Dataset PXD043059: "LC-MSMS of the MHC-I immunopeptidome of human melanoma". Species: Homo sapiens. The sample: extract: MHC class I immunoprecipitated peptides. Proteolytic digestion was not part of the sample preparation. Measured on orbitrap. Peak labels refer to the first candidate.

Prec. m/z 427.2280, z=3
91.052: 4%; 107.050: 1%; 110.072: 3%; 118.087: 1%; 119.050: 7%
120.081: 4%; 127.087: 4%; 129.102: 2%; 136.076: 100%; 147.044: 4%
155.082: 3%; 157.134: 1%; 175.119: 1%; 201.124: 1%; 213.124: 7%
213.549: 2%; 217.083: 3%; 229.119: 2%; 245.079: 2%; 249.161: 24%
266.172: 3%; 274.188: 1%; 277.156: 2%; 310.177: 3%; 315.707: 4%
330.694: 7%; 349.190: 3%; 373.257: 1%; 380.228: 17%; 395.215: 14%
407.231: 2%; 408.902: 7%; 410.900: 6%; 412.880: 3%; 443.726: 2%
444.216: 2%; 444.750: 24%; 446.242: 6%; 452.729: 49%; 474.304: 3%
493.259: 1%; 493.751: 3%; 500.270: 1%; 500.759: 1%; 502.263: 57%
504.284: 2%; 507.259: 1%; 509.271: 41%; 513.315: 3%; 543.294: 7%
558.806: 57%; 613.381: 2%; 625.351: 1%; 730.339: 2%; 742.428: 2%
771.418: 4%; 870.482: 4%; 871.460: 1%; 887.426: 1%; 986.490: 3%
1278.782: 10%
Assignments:
118.087 → y(1)
136.076 → immonium Y
201.124 → int. TV
217.083 → int. DE-28
229.119 → int. LD
245.079 → int. DE
249.161 → a(2)
274.188 → y(2)
277.156 → b(2)
315.707 → y(5)^2
373.257 → y(3)
380.228 → y(6)^2
444.750 → y(7)^2
474.304 → y(4)
493.259 → y(8)-18^2
493.751 → y(8)-17^2
502.263 → y(8)^2
558.806 → y(9)^2
613.381 → y(5)-17
742.428 → y(6)-17
870.482 → y(7)-18
871.460 → y(7)-17
986.490 → y(8)-17
Top hit: YLDEERTVRV
Confidence: almost certain, 99%
Formula: C55H90N16O19; Theoretical neutral mass: 1278.6568 Da; Explained intensity: 58%; Taxon: Homo sapiens; Neutral mass: 1278.662 Da; Order not shown by the fragments: none